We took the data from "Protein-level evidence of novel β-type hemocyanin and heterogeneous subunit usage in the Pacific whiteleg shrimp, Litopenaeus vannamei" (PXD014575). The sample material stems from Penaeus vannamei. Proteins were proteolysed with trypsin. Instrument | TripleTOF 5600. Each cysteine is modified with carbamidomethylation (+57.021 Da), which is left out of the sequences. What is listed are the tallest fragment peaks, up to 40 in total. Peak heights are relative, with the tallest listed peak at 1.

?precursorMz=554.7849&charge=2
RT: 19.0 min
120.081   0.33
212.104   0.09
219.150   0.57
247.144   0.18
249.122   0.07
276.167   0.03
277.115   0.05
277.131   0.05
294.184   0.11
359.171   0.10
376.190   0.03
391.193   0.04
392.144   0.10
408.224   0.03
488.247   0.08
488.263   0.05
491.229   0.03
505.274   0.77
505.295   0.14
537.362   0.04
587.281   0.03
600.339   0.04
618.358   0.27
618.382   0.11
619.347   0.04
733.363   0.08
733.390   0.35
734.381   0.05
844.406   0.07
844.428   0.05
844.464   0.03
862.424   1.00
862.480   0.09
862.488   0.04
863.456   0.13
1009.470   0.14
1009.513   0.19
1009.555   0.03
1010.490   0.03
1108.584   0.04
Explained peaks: 862.424 -> y_7 | 505.274 -> y_4 | 219.150 -> a_2 | 733.390 -> y_6 | 120.081 -> immonium F | 618.358 -> y_5 | 1009.513 -> y_8 | 247.144 -> b_2 | 294.184 -> y_2 | 392.144 -> int FED | 359.171 -> int PNF | 212.104 -> int PN | 488.247 -> y_4-NH3 | 844.428 -> y_7-H2O | 391.193 -> y_3-NH3 | 376.190 -> b_3 | 408.224 -> y_3
Sequence: VFEDLPNFK
ID confidence: near certain
Runners-up: none found
Modifications: none
Elemental formula: C53H77N11O15
Precursor mass error: -4.3 ppm
Share of listed intensity explained: 75%
Cleavages seen: 7 of 8
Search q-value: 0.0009
Observed mass: 1107.555 Da